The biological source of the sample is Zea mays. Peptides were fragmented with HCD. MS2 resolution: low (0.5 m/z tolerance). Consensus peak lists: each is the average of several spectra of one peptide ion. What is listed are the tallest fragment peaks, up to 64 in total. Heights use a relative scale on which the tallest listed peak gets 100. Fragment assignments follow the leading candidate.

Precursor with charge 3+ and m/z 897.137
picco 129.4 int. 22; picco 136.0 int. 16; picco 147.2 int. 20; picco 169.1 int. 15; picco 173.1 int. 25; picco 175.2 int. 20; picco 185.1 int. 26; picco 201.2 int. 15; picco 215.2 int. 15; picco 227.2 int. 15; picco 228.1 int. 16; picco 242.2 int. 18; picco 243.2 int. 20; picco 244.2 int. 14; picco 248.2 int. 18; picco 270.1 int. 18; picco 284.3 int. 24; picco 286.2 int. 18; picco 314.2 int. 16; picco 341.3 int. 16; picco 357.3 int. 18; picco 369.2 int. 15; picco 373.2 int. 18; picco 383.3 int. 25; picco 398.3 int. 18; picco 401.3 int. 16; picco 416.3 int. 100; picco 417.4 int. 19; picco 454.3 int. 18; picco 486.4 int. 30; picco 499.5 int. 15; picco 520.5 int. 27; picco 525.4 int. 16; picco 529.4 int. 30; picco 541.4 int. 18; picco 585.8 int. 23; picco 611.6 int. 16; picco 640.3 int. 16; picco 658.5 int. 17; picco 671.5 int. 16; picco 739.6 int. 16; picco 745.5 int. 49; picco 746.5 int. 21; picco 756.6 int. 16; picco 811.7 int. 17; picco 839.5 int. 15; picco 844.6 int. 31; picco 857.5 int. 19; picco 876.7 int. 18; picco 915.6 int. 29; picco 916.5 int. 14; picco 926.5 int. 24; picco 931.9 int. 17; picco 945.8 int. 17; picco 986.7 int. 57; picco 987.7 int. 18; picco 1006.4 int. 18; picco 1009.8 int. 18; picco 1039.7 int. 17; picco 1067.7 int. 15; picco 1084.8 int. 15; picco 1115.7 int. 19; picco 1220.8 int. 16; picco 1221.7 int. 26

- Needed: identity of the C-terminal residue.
  It is lysine (K).

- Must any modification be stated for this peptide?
  Modifications to report: none.

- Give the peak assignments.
  y1 +K 147.2, y2 +T 248.2, y4 +PA 416.3, y6 +EL 658.5, y7 +S 745.5, y8 +V 844.6, y9 +A 915.6, y10 +A 986.7, y11 +E 1115.7, b2 +TA 173.1, b3 +L 286.2, b7 671.5, b9 +SV 857.5, b25^2 1221.7, y4-H2O 398.3, b9-H2O 839.5, b10-H2O 926.5, b11-H2O 1039.7, y5 or b5 529.4, y4 M+1 417.4, y7 M+1 746.5, y9 M+1 916.5, y10 M+1 987.7

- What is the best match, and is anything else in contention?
  #1 TALQDAASVSLLMATTEAAVSELPATK (confident)